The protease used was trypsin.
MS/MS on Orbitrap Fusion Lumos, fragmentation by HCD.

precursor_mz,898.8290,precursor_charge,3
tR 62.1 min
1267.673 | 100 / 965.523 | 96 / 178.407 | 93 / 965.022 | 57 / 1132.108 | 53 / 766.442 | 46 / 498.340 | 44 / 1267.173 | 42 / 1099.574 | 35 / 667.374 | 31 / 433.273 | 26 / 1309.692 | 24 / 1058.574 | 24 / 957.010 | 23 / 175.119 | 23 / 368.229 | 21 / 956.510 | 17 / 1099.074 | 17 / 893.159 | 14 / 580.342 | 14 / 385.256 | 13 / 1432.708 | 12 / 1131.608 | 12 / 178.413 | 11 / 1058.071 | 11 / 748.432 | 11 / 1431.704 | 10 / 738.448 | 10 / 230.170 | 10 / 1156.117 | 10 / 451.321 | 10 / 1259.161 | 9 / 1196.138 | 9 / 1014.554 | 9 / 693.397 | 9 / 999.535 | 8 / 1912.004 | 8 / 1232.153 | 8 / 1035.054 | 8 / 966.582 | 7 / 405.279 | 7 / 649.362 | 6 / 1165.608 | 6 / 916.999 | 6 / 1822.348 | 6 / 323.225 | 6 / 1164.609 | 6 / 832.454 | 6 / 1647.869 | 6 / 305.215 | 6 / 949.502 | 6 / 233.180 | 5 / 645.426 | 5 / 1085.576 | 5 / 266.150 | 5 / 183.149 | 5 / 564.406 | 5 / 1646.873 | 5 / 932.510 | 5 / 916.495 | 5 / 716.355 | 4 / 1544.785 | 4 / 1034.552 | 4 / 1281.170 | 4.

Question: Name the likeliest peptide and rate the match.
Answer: [+304.2071]-QFSVPPAPTRPSC[+57.0215]PAVAEIPLR
ID confidence: high

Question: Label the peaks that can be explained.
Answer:
- y1, 175.119
- PPA internal, 266.150
- intact tag, 305.215
- y3-NH3, 368.229
- y3, 385.256
- a1, 405.279
- b1, 433.273
- y4, 498.340
- b2, 580.342
- b3-H2O, 649.362
- b3, 667.374
- b10²⁺, 693.397
- a4, 738.448
- b4-H2O, 748.432
- b4, 766.442
- y15²⁺, 832.454
- precursor-NH3³⁺, 893.159
- y17²⁺, 916.495
- y17²⁺ isotope, 916.999
- b15²⁺, 949.502
- y18-NH3²⁺, 956.510
- y18-NH3²⁺ isotope, 957.010
- y18²⁺, 965.022
- y18²⁺ isotope, 965.523
- y19²⁺, 1014.554
- b17²⁺, 1034.552
- b17²⁺ isotope, 1035.054
- y20²⁺, 1058.071
- y20²⁺ isotope, 1058.574
- b18²⁺, 1099.074
- b18²⁺ isotope, 1099.574
- y21²⁺, 1131.608
- y12, 1309.692
- y15-NH3, 1646.873
- y15-NH3 isotope, 1647.869
- y18-NH3, 1912.004

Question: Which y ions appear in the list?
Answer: y1, y3, y4, y12, y15, y17, y18, y19, y20 and y21.

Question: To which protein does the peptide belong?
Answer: Kinesin-like protein KIF2C (KIF2C, Q99661), residues 142 to 163.

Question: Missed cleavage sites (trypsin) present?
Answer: Zero missed sites.

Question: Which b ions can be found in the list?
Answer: b1, b2, b3, b4, b10, b15, b17 and b18.